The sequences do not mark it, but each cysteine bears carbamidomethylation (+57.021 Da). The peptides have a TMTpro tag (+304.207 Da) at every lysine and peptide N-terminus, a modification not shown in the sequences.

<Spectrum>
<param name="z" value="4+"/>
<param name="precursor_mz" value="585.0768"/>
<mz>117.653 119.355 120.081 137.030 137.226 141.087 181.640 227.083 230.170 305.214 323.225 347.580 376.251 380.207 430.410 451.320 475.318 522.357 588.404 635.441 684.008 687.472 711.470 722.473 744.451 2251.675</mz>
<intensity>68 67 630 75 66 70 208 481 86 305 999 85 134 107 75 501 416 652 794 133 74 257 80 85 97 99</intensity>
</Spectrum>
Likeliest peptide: AVLVTGCDSGFGFSLAK
Conf.: 0.99
Molecular formula: C93[13C]14H171N21[15N]4O30S; Mass error: +3.7 ppm; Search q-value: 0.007; Source protein: D-beta-hydroxybutyrate dehydrogenase, mitochondrial (Bdh1, P29147); Precursor neutral mass: 2336.278 Da; Order not shown by the fragments: T5-F13
Annotation:
  120.081 imm(F)
  305.214 intact tag
  376.251 b1
  451.320 y1
  475.318 b2
  522.357 y2
  588.404 b3
  635.441 y3
  687.472 b4
  722.473 y4

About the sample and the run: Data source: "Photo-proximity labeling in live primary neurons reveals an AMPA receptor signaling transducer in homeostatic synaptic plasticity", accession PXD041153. Sample origin: Rattus norvegicus. Recorded for this sample: material: primary neurons. Protease used: trypsin. Acquisition was done on Orbitrap Exploris 480. Note that fragments of known charge are reported as if singly charged.